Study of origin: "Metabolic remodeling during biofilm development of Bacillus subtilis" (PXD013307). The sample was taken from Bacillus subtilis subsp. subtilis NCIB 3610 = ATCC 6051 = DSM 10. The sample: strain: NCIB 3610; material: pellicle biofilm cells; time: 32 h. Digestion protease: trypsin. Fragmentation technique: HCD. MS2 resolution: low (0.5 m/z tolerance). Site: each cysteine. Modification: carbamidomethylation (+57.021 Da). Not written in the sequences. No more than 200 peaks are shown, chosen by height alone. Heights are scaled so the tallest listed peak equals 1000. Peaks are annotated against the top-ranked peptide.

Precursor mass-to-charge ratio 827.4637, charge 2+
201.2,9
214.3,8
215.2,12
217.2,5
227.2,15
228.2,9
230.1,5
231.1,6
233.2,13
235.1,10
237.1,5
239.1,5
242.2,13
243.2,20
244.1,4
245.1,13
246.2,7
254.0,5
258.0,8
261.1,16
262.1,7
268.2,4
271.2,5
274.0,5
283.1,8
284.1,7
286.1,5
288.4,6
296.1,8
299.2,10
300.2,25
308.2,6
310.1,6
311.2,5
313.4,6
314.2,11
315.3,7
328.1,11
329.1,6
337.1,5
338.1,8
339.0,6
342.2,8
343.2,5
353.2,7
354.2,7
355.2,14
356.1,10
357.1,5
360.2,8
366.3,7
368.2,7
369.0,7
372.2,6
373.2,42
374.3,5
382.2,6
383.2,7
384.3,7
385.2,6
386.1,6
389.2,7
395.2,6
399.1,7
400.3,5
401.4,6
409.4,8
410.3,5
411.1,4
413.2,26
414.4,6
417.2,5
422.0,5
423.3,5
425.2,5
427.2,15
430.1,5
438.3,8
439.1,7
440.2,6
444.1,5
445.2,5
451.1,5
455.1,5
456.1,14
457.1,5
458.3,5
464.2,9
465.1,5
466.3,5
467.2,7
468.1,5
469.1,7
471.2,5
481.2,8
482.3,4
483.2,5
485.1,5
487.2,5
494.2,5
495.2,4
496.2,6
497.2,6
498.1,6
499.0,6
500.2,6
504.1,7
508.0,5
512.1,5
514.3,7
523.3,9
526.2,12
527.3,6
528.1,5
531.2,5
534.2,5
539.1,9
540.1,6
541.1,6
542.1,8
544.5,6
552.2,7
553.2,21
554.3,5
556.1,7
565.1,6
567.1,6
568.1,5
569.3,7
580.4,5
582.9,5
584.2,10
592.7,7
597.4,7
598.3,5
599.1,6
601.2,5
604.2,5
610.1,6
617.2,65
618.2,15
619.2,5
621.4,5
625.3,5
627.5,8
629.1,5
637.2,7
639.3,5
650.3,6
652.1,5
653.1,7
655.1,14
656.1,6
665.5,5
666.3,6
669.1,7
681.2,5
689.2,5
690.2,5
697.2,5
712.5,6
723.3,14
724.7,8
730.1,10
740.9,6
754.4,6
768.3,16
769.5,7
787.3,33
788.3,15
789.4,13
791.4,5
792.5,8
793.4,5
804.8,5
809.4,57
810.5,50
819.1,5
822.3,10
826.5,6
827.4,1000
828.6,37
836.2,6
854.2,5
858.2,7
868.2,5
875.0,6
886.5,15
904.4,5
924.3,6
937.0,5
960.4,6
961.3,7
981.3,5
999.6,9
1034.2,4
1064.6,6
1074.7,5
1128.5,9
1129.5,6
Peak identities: 373.2 (y3) | 617.2 (y5) | 787.3 (y7) | 886.5 (y8) | 999.6 (y9) | 1128.5 (y10) | 300.2 (b3) | 413.2 (b4) | 526.2 (b5) | 768.3 (b7) | 395.2 (b4-H2O) | 637.2 (b6-H2O) | 374.3 (y3 isotope) | 618.2 (y5 isotope) | 769.5 (b7 isotope) | 788.3 (y7 isotope) | 1129.5 (y10 isotope)
Match: AVELLELVGIPM[+15.9949]PEK
Assignment confidence: 99%
Other contenders: nothing close
Modifications: oxidation on M12
Chemical formula: C75H128N16O23S
Monoisotopic mass: 1652.9059 Da
Mass error: +4.2 ppm
Explained intensity: 12%
Backbone bonds with an ion: 8 of 14
From protein: Oligopeptide transport ATP-binding protein OppD (oppD, P24136)
Position in protein: 136-150
Species: Bacillus subtilis
Order not fixed by the main ion series: A1-E3, G9-I10, P11-M12, P13-K15